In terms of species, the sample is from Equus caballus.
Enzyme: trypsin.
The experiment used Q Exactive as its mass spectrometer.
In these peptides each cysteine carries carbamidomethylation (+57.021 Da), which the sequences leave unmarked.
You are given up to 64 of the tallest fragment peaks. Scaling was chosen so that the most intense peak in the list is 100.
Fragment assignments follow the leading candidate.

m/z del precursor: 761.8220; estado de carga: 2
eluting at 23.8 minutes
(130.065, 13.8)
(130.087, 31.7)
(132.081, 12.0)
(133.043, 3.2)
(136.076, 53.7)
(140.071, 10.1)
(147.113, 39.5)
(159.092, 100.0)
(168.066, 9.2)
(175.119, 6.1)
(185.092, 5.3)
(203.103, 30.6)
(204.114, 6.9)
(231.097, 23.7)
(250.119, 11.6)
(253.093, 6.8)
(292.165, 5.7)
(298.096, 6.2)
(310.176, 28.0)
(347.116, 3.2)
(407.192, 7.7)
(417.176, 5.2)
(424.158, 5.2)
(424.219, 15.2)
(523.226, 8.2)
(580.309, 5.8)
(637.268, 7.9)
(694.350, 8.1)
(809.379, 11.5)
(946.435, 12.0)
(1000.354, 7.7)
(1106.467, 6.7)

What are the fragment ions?
159.092	W immonium
136.076	Y immonium
147.113	y1
130.087	y1-NH3
203.103	a2
310.176	y2
231.097	b2
424.219	y3
946.435	y8
809.379	y7
694.350	y6
1000.354	b8
407.192	y3-NH3
253.093	int HD
1106.467	y9
298.096	int CH
580.309	y5
292.165	y2-H2O
424.158	int HDNG
417.176	b3
133.043	C(cam) immonium
347.116	int WC

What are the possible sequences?
1. TEWCHDNGVNYK 99%

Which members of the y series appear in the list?
y1, y2, y3, y5, y6, y7, y8 and y9.

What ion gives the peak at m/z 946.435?
mz=946.435; ion=y8; description=the last 8 residues (HDNGVNYK), charge 1+